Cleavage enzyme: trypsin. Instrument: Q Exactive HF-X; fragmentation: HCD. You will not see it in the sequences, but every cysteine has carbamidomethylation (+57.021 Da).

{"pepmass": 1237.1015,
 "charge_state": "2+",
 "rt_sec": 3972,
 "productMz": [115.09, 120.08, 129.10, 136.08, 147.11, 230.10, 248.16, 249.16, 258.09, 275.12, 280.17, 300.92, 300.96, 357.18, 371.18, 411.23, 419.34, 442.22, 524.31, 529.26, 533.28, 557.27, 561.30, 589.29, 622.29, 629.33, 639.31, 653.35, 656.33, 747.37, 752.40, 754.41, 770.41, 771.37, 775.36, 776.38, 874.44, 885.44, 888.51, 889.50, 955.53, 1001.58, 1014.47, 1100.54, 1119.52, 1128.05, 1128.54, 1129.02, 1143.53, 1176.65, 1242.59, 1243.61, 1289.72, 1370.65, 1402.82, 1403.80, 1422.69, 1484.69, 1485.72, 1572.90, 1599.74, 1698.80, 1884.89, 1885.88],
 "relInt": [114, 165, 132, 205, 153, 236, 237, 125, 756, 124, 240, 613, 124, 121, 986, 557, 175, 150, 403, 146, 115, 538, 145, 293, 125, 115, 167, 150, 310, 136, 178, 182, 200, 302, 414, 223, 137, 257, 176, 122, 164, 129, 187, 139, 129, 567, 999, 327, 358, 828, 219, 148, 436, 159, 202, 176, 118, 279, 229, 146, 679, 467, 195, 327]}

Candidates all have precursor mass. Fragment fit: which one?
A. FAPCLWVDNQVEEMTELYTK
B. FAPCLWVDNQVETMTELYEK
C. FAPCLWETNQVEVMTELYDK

Final answer: A, FAPCLWVDNQVEEMTELYTK.

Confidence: probable
Annotated peaks: imm(F) (120.08); y1-H2O (129.10); imm(Y) (136.08); y1 (147.11); y2 (248.16); internal-QVE (357.18); internal-PCL (371.18); y3 (411.23); internal-APCL (442.22); y4 (524.31); b5 (589.29); y5 (653.35); internal-PCLWV (656.33); a6 (747.37); y6 (754.41); b6 (775.36); b7 (874.44); y7 (885.44); y8 (1014.47); y18-NH3++ (1119.52); y18++ (1128.05); y9 (1143.53); y10 (1242.59); y11 (1370.65); y12 (1484.69); y13 (1599.74); y14 (1698.80); y15 (1884.89)